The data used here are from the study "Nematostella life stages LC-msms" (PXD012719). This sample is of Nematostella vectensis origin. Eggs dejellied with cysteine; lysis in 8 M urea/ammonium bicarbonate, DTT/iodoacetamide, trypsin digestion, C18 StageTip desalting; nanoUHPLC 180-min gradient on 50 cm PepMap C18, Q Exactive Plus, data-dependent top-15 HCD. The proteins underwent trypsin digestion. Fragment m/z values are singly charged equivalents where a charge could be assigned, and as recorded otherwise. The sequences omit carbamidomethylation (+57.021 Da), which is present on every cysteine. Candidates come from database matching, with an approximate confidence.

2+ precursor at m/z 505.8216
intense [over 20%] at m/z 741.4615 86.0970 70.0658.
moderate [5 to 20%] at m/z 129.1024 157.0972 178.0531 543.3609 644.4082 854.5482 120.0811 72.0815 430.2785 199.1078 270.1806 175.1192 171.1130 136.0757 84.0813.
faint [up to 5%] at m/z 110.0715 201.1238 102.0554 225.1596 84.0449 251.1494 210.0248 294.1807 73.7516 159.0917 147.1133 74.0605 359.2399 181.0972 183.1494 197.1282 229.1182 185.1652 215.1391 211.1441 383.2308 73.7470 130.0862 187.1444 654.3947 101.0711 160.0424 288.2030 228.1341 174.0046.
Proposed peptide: GVLPTLAALR (very strong, 99%)
Calculated monoisotopic mass: 1009.6284 Da
Intensity explained: 79%
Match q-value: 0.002
Source protein: Vitellogenin (NEMVEDRAFT_v1g205229, A7S177)
Position in protein: 1082-1091
Observed mass: 1009.629 Da
Specificity: one end was not made by the enzyme
Fragment matches: 741.4615 (y7) | 86.0970 (immonium L/I) | 70.0658 (immonium P) | 129.1024 (a2) | 157.0972 (b2) | 543.3609 (y5) | 644.4082 (y6) | 854.5482 (y8) | 72.0815 (immonium V) | 430.2785 (y4) | 199.1078 (int. PT) | 270.1806 (b3) | 175.1192 (y1) | 171.1130 (int. PT-28) | 74.0605 (immonium T) | 359.2399 (y3) | 181.0972 (int. PT-18) | 183.1494 (int. LP-28) | 197.1282 (int. TL-18) | 215.1391 (int. TL) | 211.1441 (int. LP) | 383.2308 (int. PTLA) | 187.1444 (int. TL-28) | 288.2030 (y2)